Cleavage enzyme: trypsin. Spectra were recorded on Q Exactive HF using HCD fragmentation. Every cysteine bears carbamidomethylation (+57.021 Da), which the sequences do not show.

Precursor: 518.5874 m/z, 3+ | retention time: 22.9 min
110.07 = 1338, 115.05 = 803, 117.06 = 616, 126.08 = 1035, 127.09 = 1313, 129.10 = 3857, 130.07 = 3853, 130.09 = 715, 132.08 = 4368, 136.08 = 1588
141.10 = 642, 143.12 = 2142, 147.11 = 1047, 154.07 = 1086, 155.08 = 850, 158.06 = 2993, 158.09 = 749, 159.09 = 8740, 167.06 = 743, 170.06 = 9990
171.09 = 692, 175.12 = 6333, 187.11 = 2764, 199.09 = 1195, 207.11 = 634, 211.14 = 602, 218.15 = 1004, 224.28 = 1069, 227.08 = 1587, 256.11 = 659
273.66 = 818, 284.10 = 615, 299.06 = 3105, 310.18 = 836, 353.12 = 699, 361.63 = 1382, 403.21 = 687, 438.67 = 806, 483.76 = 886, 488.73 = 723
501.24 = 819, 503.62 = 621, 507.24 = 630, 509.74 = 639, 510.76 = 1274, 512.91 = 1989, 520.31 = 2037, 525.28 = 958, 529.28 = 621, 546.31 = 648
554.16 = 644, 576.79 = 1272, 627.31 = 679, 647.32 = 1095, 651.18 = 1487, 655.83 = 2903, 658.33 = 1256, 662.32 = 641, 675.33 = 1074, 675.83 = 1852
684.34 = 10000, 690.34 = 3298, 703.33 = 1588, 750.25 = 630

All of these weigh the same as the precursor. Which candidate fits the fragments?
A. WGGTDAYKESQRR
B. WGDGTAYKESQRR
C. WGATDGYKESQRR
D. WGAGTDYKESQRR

Answer: A
Series b and y, matched ions: 8 for A, 6 for B, 6 for C and 6 for D.

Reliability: firm, 99%
Marked peaks:
* 684.34 = y12++
* 159.09 = imm. W
* 175.12 = y1
* 655.83 = y11++
* 512.91 = parent-NH3+++
* 675.83 = y12-NH3++
* 136.08 = imm. Y
* 510.76 = y8-NH3++
* 576.79 = y9++
* 658.33 = y5-NH3
* 647.32 = y11-NH3++
* 675.33 = y12-H2O++
* 483.76 = y7++
* 501.24 = internal ESQR
* 273.66 = y4++
* 158.09 = y1-NH3
* 627.31 = y10++
* 546.31 = y4
* 529.28 = y4-NH3